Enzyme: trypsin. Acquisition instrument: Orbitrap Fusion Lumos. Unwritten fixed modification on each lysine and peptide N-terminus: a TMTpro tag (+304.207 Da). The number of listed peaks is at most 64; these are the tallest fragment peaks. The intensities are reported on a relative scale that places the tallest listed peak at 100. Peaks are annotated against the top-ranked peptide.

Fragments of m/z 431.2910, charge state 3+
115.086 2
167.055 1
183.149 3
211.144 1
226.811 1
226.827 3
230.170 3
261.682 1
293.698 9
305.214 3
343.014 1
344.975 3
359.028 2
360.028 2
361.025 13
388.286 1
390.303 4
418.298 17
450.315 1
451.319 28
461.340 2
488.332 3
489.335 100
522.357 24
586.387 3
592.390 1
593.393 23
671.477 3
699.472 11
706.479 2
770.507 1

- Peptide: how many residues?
  Residue count: 7.

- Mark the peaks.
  {"183.15": "internal PI-CO", "211.14": "internal PI", "261.68": "y2++", "305.21": "tag ion", "390.30": "a1", "418.30": "b1", "451.32": "y1", "461.34": "a2", "489.34": "b2", "522.36": "y2", "586.39": "b3", "593.39": "y3", "671.48": "a4", "699.47": "b4", "706.48": "y4", "770.51": "b5"}

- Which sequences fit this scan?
  LAPIAAK
Probability correct: 0.99
Lower-ranked matches: nothing close

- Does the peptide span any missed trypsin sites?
  Missed sites: 0.

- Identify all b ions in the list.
  b1, b2, b3, b4 and b5.